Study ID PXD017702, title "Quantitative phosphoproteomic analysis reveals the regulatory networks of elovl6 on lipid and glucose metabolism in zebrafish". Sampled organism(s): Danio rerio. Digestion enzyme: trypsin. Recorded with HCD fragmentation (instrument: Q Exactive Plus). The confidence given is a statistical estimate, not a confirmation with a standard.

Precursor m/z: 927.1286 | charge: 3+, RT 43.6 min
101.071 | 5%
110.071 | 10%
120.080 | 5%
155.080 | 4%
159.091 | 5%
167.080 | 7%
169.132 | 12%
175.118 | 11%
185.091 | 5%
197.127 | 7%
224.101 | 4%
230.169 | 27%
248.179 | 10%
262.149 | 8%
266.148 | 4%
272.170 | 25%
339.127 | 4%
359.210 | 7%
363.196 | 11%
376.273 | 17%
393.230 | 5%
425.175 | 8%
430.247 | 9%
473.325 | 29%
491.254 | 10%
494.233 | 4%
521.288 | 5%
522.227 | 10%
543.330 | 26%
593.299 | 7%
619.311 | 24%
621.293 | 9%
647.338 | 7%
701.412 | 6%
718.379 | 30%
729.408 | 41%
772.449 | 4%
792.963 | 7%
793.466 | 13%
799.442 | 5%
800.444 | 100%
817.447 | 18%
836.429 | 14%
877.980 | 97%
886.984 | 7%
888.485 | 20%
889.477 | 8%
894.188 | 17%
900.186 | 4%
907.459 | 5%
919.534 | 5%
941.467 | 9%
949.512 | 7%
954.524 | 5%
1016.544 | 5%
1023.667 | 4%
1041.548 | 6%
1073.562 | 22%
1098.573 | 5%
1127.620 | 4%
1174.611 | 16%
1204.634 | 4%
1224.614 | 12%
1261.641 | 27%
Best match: (tmt)-EALWAPGSGGS(ph)PVSTGQAVVQQTSR
Estimated confidence: 98%
Error: +3.6 ppm; Intensity explained: 57%; Backbone bonds with an ion: 20 of 24; Protein: Rabenosyn-5 (rbsn, A0AC58GCF7); Organism: Danio rerio; Measured neutral mass: 2778.364 Da; Stretches of unproven order: P6-G7, G10-V13
Peak annotations:
101.071 | 5% [imm. Q]
110.071 | 10% [unknown]
120.080 | 5% [unknown]
155.080 | 4% [internal PG]
159.091 | 5% [imm. W]
167.080 | 7% [unknown]
169.132 | 12% [internal PV-CO]
175.118 | 11% [y1]
185.091 | 5% [unknown]
197.127 | 7% [internal PV]
224.101 | 4% [unknown]
230.169 | 27% [whole tag]
248.179 | 10% [unknown]
262.149 | 8% [y2]
266.148 | 4% [unknown]
272.170 | 25% [unknown]
339.127 | 4% [unknown]
359.210 | 7% [b1]
363.196 | 11% [y3]
376.273 | 17% [unknown]
393.230 | 5% [unknown]
425.175 | 8% [unknown]
430.247 | 9% [b2]
473.325 | 29% [unknown]
491.254 | 10% [y4]
494.233 | 4% [unknown]
521.288 | 5% [unknown]
522.227 | 10% [unknown]
543.330 | 26% [b3]
593.299 | 7% [unknown]
619.311 | 24% [y5]
621.293 | 9% [unknown]
647.338 | 7% [unknown]
701.412 | 6% [a4]
718.379 | 30% [y6]
729.408 | 41% [b4]
772.449 | 4% [a5]
792.963 | 7% [unknown]
793.466 | 13% [unknown]
799.442 | 5% [y7-H2O]
800.444 | 100% [b5]
817.447 | 18% [y7]
836.429 | 14% [unknown]
877.980 | 97% [unknown]
886.984 | 7% [unknown]
888.485 | 20% [y8]
889.477 | 8% [unknown]
894.188 | 17% [unknown]
900.186 | 4% [unknown]
907.459 | 5% [unknown]
919.534 | 5% [unknown]
941.467 | 9% [y20-H3PO4(2+)]
949.512 | 7% [unknown]
954.524 | 5% [b7]
1016.544 | 5% [y9]
1023.667 | 4% [unknown]
1041.548 | 6% [b8]
1073.562 | 22% [y10]
1098.573 | 5% [b9]
1127.620 | 4% [unknown]
1174.611 | 16% [y11]
1204.634 | 4% [unknown]
1224.614 | 12% [b11-H3PO4]
1261.641 | 27% [y12]